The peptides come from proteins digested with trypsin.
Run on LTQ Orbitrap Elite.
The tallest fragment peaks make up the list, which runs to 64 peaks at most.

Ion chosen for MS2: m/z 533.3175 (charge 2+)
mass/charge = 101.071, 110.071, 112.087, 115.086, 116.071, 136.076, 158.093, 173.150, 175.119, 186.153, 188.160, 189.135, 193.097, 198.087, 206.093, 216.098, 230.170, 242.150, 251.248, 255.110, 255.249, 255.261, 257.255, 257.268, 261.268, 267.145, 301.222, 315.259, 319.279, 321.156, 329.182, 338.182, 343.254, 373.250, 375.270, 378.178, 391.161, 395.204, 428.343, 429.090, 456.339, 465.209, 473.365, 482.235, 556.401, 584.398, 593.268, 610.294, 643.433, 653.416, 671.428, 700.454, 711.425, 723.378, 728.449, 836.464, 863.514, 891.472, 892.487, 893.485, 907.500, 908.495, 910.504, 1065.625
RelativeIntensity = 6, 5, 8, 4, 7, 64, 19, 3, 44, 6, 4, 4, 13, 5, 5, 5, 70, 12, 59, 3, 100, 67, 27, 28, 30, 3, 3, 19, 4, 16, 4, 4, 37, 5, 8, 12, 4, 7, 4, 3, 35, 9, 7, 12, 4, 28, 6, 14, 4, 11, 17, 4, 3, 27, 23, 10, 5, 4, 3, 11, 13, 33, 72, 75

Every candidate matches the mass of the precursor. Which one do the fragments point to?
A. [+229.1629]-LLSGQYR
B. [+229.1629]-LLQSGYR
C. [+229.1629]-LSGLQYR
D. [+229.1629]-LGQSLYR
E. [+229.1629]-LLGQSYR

The answer is B, [+229.1629]-LLQSGYR. Ion types: b and y; matched: 7 for A, 11 for B, 5 for C, 5 for D and 7 for E.

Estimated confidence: confident, 99%
Matched peaks:
175.119,y1
338.182,y2
395.204,y3
482.235,y4
610.294,y5
723.378,y6
343.254,b1
456.339,b2
584.398,b3
671.428,b4
728.449,b5
158.093,y1-NH3
321.156,y2-NH3
378.178,y3-NH3
465.209,y4-NH3
593.268,y5-NH3
653.416,b4-H2O
711.425,b5-NH3
315.259,a1
428.343,a2
556.401,a3
643.433,a4
700.454,a5
1065.625,parent
329.182,int LQS
101.071,Imm-Q
112.087,Imm-R-NH3
136.076,Imm-Y
230.170,tag ion